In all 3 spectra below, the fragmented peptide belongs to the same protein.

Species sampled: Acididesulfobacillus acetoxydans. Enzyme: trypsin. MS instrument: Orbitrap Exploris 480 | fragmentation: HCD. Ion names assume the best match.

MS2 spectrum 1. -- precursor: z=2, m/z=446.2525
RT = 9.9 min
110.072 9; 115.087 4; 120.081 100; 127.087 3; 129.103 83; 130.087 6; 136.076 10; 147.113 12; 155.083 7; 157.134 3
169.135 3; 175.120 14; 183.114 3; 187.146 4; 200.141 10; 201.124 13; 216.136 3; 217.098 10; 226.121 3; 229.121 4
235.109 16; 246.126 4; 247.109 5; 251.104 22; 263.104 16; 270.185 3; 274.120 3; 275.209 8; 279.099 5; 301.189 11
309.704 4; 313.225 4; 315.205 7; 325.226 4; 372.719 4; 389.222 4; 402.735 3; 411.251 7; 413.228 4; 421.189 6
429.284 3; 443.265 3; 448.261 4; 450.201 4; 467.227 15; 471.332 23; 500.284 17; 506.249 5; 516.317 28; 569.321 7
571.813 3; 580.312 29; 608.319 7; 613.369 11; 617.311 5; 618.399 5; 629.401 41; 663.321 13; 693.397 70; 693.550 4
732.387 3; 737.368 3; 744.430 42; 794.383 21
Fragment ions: y1 +K 147.113, y3 +GP 301.189, y4 +K 429.284, y5 +S 516.317, y6 +I 629.401, y6^2+ 315.205, y7 +D 744.430, y7^2+ 372.719, b2 +FD 263.104, y1-H2O 129.103, y1-NH3 130.087, a2 235.109, immonium F 120.081
Peptide call: FDISKGPK
P(correct): 99%

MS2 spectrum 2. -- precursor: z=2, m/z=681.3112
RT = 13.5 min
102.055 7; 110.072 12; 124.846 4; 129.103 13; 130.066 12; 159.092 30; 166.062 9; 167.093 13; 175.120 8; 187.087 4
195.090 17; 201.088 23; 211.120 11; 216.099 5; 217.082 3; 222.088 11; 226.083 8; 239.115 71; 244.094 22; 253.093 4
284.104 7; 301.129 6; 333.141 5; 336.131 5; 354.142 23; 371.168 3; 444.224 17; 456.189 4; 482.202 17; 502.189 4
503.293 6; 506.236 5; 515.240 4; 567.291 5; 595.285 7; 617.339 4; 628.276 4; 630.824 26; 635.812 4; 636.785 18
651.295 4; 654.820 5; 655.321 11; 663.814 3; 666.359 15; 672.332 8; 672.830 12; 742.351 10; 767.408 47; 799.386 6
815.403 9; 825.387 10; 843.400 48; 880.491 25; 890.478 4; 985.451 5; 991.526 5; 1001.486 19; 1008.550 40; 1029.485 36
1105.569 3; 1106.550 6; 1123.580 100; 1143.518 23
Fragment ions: y3 +NEA 333.141, b2 +DT 217.082, b4 +AR 444.224, b6 +PN 655.321, b7 +S 742.351, b8 +T 843.400, b9 +W 1029.485, b9^2+ 515.240, b10 +N 1143.518, b11^2+ +E 636.785, y2-H2O 201.088, y4-NH3 502.189, b8-H2O 825.387, b9-H2O^2+ 506.236, b11-NH3^2+ 628.276, a8 815.403, a9 1001.486, immonium E 102.055, immonium W 159.092
Peptide call: DTARPNSTWNEA
P(correct): 99%

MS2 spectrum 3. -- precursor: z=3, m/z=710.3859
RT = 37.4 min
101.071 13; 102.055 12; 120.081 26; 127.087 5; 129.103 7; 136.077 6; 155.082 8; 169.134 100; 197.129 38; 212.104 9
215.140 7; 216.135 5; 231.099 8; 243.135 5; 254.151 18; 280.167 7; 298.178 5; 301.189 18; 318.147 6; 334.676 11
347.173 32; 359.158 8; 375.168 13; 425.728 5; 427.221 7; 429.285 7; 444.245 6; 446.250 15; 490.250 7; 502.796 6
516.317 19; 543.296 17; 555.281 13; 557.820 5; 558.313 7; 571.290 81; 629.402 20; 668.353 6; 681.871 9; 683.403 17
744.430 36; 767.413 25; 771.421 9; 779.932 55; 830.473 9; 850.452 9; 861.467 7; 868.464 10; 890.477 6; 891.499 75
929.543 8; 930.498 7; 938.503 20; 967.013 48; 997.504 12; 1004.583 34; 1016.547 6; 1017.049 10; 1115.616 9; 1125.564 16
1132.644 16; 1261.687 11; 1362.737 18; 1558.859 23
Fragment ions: y3 +GPK 301.189, y4 +K 429.285, y5 +S 516.317, y6 +I 629.402, y7 +D 744.430, y8 +F 891.499, y8^2+ 446.250, y9 +L 1004.583, y9^2+ 502.796, y10 +Q 1132.644, y11 +E 1261.687, y12 +T 1362.737, y12^2+ 681.871, y14 +PV 1558.859, y14^2+ 779.932, y15^2+ +Y 861.467, y17^2+ +PG 938.503, y18^2+ +G 967.013, y19^2+ +V 1016.547, b2 +PV 197.129, b3 +G 254.151, b6 +PGY 571.290, b8 +PV 767.413, b9 +T 868.464, b10 +E 997.504, b11 +Q 1125.564, y1-H2O 129.103, y10-NH3 1115.616, y10-H2O^2+ 557.820, y10-NH3^2+ 558.313, y14-NH3^2+ 771.421, b9-H2O 850.452, a2 169.134, a6 543.296, internal GP-CO 127.087, internal GP 155.082, internal GPG 212.104, internal SK 216.135, internal TE 231.099, internal PVT-H2O 280.167, internal PVT 298.178, internal PGY 318.147, internal TEQ 359.158, internal GPGY 375.168, internal PVTE 427.221, internal DISK 444.245, internal PVTEQ 555.281, immonium Q 101.071, immonium E 102.055, immonium F 120.081, immonium Y 136.077, y19^2+ isotope 1017.049
Peptide call: PVGPGYPVTEQLFDISKGPK
P(correct): 99%

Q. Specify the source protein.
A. Cytochrome-c oxidase (DEACI_0711, A0A8S0WEF1).

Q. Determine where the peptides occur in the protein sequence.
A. PVGPGYPVTEQLFDISKGPK (458-477), FDISKGPK (470-477), DTARPNSTWNEA (510-521).

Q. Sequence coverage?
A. The peptides include 32 of the 627 residues of the protein (5%).